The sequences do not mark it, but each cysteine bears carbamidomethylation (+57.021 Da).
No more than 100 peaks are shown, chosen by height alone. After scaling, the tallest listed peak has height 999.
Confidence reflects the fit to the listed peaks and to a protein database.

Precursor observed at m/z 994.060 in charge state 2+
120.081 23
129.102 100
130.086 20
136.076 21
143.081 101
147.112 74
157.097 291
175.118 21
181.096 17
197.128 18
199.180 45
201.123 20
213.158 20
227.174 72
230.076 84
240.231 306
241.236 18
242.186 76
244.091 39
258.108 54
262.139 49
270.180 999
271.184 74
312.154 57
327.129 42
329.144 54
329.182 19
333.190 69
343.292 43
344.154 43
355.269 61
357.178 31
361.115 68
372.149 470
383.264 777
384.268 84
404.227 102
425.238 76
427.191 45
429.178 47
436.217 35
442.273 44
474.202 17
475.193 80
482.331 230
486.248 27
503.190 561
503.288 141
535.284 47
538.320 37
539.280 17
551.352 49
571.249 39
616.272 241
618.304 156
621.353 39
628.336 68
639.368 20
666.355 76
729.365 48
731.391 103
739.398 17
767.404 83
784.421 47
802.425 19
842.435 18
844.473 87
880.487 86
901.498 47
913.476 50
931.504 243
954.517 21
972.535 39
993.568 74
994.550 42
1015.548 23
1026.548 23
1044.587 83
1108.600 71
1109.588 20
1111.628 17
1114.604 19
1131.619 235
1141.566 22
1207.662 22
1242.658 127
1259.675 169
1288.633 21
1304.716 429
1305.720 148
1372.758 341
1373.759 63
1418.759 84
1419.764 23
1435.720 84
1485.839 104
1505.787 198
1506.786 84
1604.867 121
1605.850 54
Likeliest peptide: (carb)-LLIVSNPVDILTYVAWK
Conf.: 90%
Other contenders: (carb)-LIIVSNPVDILTYVAWK [10%]
Mods: carbamylation on the N-terminus | Calculated monoisotopic mass: 1986.1190 Da | Matched intensity: 49%
Labelled peaks, assuming the first: [(129.102, "a1"), (130.086, "y1-NH3"), (136.076, "imm. Y"), (147.112, "y1"), (157.097, "b1"), (197.128, "PV internal"), (199.180, "LI-CO internal"), (213.158, "IV internal"), (227.174, "LI internal"), (242.186, "a2"), (270.180, "b2"), (271.184, "b2 13C"), (312.154, "PVD internal"), (333.190, "y2"), (355.269, "a3"), (383.264, "b3"), (384.268, "b3 13C"), (404.227, "y3"), (425.238, "PVDI internal"), (482.331, "b4"), (503.288, "y4"), (538.320, "PVDIL internal"), (551.352, "b5-H2O"), (639.368, "PVDILT internal"), (666.355, "y5"), (767.404, "y6"), (880.487, "y7"), (1108.600, "y9"), (1207.662, "y10"), (1304.716, "y11"), (1305.720, "y11 13C"), (1418.759, "y12"), (1419.764, "y12 13C"), (1505.787, "y13"), (1506.786, "y13 13C"), (1604.867, "y14")]

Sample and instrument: The sample was obtained from Homo sapiens. The sample: run type: fraction series; strain: HEK293; material: cells; dose: 1 mg peptide; fraction: 01. The digestion used trypsin. The experiment used HCD for fragmentation.